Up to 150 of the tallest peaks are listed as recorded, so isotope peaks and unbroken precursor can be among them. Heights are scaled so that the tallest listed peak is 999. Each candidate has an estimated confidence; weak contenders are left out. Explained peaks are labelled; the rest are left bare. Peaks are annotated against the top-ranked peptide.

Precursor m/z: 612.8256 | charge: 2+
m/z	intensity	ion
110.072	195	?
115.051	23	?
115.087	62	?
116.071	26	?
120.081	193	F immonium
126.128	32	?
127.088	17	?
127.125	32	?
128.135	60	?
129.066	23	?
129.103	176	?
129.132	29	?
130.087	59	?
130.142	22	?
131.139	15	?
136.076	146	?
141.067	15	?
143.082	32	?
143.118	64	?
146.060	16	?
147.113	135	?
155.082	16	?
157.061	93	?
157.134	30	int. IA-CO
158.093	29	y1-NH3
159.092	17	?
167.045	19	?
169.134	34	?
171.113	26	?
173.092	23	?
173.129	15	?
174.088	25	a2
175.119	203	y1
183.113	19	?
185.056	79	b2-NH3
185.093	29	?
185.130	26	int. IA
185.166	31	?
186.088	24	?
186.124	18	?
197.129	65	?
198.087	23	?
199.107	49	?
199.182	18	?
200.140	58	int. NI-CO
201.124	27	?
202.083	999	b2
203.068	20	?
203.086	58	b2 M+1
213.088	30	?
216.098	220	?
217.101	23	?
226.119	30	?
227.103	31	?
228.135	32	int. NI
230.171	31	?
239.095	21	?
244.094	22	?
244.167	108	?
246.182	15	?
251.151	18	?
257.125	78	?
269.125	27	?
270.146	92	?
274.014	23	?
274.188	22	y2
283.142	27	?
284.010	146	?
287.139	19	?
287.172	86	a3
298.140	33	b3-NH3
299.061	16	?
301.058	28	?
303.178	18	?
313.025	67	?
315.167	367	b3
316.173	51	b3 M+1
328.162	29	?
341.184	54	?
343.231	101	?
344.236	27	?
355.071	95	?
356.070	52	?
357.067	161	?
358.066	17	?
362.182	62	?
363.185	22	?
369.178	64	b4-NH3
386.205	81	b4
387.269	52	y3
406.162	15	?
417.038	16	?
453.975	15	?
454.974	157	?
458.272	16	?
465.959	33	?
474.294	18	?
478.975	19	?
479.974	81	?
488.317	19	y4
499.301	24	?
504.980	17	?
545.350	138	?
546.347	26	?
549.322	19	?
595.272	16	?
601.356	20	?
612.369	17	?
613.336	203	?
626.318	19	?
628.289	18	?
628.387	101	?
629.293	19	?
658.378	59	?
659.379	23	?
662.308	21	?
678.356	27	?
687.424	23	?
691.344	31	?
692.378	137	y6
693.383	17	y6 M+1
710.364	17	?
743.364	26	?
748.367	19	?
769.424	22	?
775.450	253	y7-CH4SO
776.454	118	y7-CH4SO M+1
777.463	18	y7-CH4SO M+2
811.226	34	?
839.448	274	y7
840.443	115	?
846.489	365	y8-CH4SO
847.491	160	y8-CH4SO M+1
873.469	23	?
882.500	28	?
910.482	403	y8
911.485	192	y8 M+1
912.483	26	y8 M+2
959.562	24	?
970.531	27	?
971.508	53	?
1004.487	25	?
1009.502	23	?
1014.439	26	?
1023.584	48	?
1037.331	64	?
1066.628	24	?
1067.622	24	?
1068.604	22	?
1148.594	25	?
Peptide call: SNIAFM[+15.9949]GTLVR [99%]
Modifications: oxidation on M6
Formula: C53H89N15O16S
Calculated monoisotopic mass: 1223.6332 Da
Mass error: +2.8 ppm
From protein: Calcium-transporting ATPase type 2C member 1 (ATP2C1, P98194)
Location: 214-224
Protein's organism: Homo sapiens
Precursor neutral mass: 1223.637 Da

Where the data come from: This one is from Homo sapiens. Experimental condition: strain: HEK293T; material: cells; method: Q Exactive, data-dependent MS/MS. Protease for the digest: trypsin. The experiment used HCD for fragmentation.